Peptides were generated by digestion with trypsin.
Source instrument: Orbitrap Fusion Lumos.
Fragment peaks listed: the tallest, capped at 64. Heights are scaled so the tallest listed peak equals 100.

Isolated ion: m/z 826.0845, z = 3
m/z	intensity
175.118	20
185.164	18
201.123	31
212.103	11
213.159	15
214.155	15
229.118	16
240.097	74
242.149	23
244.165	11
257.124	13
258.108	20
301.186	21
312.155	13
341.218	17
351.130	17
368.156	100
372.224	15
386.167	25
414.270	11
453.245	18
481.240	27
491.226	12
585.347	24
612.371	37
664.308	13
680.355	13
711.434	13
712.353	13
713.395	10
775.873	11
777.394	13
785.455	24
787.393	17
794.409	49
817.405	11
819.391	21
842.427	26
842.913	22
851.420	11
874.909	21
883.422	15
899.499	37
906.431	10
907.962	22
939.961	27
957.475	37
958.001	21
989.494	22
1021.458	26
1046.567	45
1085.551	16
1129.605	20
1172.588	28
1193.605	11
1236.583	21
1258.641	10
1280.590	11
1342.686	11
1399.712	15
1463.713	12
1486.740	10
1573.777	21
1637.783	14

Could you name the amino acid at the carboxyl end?
Arginine (R)

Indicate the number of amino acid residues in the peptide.
It contains 22 residues.

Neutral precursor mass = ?
From (m/z − 1.00728) × 3 we get 2475.232 Da.

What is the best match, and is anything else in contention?
EQQIVIQSSGGLSKDEIENM(+15.99)VR (confidence 99%)

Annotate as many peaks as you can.
- y1, 175.118
- b2-H2O, 240.097
- b2, 258.108
- QIV internal, 341.218
- b3-H2O, 368.156
- b3, 386.167
- b4-H2O, 481.240
- y5, 664.308
- y6-CH4SO, 713.395
- y14^2+, 775.873
- y6, 777.394
- y15-CH4SO^2+, 787.393
- y15^2+, 819.391
- y16-CH4SO^2+, 851.420
- y16-NH3^2+, 874.909
- y16^2+, 883.422
- y7, 906.431
- y17-CH4SO^2+, 907.962
- y17^2+, 939.961
- y18^2+, 989.494
- y8, 1021.458
- y9-CH4SO, 1085.551
- y10-CH4SO, 1172.588
- y10, 1236.583
- y12-CH4SO, 1342.686
- y13-CH4SO, 1399.712
- y13, 1463.713
- y14-CH4SO, 1486.740
- y15-CH4SO, 1573.777
- y15, 1637.783
Likely co-fragmented peptide: DLTEM(+15.99)FNSLGRPQK/2 at m/z 826.41, with b2 229.118, y3 372.224, y5 585.347, y7 785.455, y8 899.499, y9 1046.567, y10 1193.605, b11 1280.590